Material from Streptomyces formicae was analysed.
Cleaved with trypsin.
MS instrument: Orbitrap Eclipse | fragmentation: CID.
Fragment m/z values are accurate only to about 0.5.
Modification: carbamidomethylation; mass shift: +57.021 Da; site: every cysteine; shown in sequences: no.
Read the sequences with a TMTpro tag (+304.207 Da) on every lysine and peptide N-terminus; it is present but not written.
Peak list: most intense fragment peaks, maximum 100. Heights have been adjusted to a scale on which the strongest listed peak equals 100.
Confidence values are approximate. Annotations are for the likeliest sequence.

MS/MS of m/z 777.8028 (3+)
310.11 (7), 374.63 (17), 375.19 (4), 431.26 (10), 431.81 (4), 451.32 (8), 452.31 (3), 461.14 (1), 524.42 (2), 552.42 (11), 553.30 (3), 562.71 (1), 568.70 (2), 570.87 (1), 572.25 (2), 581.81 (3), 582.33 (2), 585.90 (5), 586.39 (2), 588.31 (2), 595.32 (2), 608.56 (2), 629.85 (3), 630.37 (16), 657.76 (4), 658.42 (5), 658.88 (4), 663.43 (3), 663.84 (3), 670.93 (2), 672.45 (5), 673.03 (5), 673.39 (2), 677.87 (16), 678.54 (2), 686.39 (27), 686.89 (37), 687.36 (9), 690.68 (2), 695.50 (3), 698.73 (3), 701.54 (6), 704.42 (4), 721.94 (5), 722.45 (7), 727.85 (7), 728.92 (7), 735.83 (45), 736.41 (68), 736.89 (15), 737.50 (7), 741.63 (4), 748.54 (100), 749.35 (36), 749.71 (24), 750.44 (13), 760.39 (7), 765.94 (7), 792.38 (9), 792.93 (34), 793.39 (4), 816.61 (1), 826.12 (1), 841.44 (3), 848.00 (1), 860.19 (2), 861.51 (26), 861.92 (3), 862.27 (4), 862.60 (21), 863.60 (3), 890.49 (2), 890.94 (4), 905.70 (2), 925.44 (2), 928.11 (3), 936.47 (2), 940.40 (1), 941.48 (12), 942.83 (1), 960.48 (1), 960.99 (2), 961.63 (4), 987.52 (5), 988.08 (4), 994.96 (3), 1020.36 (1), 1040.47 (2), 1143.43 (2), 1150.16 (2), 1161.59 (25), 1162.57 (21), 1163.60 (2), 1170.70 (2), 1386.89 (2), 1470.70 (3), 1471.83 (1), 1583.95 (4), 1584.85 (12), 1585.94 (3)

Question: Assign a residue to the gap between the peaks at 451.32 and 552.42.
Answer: Measured gap 101.10 versus residue mass 101.05: a match to threonine (T).

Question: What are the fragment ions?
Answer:
374.63,y4^2+
431.26,y5^2+ or b5^2+
451.32,y1
452.31,y1 iso1
552.42,y2
553.30,y2 iso1
585.90,y8^2+
588.31,b3
629.85,b9^2+
677.87,b10-H2O^2+ or b10-NH3^2+
686.39,b10^2+
701.54,b4
735.83,b11^2+ or y11^2+
748.54,y4
749.35,y4 iso1
792.93,b12^2+
861.51,b5 or y5
941.48,b15^2+
1161.59,b8
1162.57,b8 iso1
1583.95,b12

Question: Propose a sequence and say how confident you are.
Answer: LGLICEGNPLVIPVTK (near certain, 99%)

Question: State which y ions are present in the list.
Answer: y1, y2, y4 and y8.

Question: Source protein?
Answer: DUF124 domain-containing protein (KY5_2630, A0A291Q7X9), residues 146 to 161.

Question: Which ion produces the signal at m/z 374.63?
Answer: m/z 374.63 is assigned as y4^2+, that is, the last 4 residues (PVTK), charge 2+.

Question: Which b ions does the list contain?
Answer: b3, b4, b8, b9, b10, b12 and b15.